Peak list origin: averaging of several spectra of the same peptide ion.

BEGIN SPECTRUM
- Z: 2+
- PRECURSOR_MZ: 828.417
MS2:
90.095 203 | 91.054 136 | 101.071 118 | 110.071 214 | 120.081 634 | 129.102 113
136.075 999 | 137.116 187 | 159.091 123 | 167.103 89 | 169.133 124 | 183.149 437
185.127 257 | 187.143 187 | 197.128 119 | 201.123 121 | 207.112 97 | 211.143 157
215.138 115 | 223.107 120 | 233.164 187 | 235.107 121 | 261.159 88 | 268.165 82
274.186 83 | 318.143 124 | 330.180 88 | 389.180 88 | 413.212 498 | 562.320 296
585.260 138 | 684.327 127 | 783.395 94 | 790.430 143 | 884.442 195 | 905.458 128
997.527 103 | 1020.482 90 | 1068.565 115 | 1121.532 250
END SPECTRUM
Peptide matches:
* IFSF[+0.9840]TALTVVGDGNGR[+0.9840] (confidence 55%)
* something unlisted (confidence 45%)
Peak annotations: Imm-F (120.08); a_2+ (233.16); b_2+ (261.16); b_3-H2O+ (330.18)

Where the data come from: This sample is of Escherichia coli origin. Fragment ions were generated by HCD.